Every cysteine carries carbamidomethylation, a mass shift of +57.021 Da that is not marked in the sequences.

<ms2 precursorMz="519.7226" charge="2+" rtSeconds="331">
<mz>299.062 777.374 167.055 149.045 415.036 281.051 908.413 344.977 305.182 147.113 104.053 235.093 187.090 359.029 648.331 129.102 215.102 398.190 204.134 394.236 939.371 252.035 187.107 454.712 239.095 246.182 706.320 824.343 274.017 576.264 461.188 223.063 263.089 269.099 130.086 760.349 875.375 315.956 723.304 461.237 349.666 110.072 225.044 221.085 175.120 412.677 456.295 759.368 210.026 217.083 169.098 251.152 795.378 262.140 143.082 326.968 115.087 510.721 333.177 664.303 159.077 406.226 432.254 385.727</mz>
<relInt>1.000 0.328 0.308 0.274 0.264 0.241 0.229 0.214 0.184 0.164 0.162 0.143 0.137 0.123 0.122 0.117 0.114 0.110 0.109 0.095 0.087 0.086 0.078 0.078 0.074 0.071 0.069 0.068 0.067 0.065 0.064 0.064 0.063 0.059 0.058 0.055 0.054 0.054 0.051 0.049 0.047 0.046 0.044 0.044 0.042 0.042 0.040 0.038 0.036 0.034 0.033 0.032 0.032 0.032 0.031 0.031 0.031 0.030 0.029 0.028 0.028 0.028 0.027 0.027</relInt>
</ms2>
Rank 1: VDTM(+15.99)DGAADK [99%]
Modified residues: oxidation on M4
Molecular formula: C40H67N11O19S
Monoisotopic mass: 1037.4335 Da
Mass error: -2.8 ppm
Explained intensity: 20%
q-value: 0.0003
Neutral mass: 1037.431 Da
Peaks accounted for:
y(1): 147.113
y(2): 262.140
y(3): 333.177
y(5): 461.237
y(6): 576.264
y(7): 723.304
y(8): 824.343
y(8)++: 412.677
y(9): 939.371
b(2): 215.102
y(1)-H2O: 129.102
y(1)-NH3: 130.086
y(8)-CH4SO: 760.349
y(9)-CH4SO: 875.375
y(9)-H2O++: 461.188
a(2): 187.107
p-H2O++: 510.721
Imm-M: 104.053
Probable co-eluting peptide: MMESEREK (2+, m/z 520.23): b(2) 263.089, y(3) 432.254, y(5) 648.331, y(6) 777.374, y(7) 908.413

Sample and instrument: Digestion protease: trypsin. Peptides were fragmented with HCD and the spectra were recorded on Orbitrap Exploris 480.